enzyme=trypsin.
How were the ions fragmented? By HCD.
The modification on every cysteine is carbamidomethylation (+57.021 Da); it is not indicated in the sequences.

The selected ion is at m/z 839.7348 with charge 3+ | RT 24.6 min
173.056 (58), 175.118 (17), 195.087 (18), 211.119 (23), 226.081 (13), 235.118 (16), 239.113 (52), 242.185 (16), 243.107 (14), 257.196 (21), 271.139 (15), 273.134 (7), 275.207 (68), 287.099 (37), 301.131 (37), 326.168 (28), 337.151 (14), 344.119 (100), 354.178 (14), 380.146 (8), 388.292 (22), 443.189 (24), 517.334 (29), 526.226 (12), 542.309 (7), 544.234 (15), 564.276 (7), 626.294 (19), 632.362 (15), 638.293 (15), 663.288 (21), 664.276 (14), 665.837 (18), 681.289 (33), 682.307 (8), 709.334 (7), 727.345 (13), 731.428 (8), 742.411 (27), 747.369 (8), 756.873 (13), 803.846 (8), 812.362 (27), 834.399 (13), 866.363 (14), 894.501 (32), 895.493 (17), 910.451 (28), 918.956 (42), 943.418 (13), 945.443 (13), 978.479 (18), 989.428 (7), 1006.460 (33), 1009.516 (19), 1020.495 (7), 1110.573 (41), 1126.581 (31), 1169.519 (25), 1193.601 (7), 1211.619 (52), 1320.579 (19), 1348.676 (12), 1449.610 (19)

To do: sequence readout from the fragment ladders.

From precursor m/z 839.7348 and charge 3+, the neutral mass comes to 2516.183 Da.

Reading from the C-terminal end, the y series starts at water plus a proton (19.018):
y2 275.207: +256.189 = a gap consistent with K + K
y3 388.292: +113.085 = L/I
y4 517.334: +129.042 = E
y5 632.362: +115.028 = D
y6 731.428: +99.066 = V
y7 894.501: +163.073 = Y
y8 1009.516: +115.015 = D
y9 1110.573: +101.057 = T
y10 1211.619: +101.046 = T
y11 1348.676: +137.057 = H
Subtract the last y ion from the whole peptide (MH+): 1168.51 = an open gap

Reading the b ions from the N-terminus, with a proton (1.007) as the start:
b? 173.056: +172.049 = possibly D + G (order not shown)
b? 287.099: +114.043 = N
b? 344.119: +57.020 = G
b? 443.189: +99.070 = V
b? 544.234: +101.045 = T
b? 681.289: +137.055 = H
b? 1006.460: +325.171 = an open gap
b? 1169.519: +163.059 = Y

Result: (172.049 Da)NGVTH(325.171 Da)YHTTDYVDEL(256.189 Da), incomplete where a mass is shown. I and L are not distinguished.

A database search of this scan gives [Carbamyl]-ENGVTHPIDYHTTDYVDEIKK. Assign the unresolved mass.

[Carbamyl]-E weighs 172.048, for the gap of 172.049.
PID weighs 325.164, for the gap of 325.171.
KK weighs 256.190, for the gap of 256.189.
Peptide mass: 2516.182 Da (calculated).

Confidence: confident
Assigned peaks: 173.056 (b1), 211.119 (internal-TH-CO), 235.118 (internal-HP), 239.113 (internal-TH), 242.185 (internal-IK), 257.196 (y2-H2O), 271.139 (internal-NGV), 273.134 (internal-YH-CO), 275.207 (y2), 287.099 (b2), 301.131 (internal-YH), 326.168 (internal-PID), 344.119 (b3), 380.146 (internal-TDY), 388.292 (y3), 443.189 (b4), 517.334 (y4), 526.226 (b5-H2O), 544.234 (b5), 626.294 (internal-PIDYH), 632.362 (y5), 663.288 (b6-H2O), 664.276 (b6-NH3), 665.837 (y11-H2O^2), 681.289 (b6), 727.345 (internal-PIDYHT), 731.428 (y6), 747.369 (y12-H2O^2), 803.846 (b14-NH3^2), 812.362 (b14^2), 894.501 (y7), 910.451 (y15-NH3^2), 918.956 (y15^2), 943.418 (b16^2), 978.479 (y16-H2O^2), 989.428 (b9-NH3), 1006.460 (b9), 1009.516 (y8), 1110.573 (y9), 1169.519 (b10), 1193.601 (y10-H2O), 1211.619 (y10), 1348.676 (y11)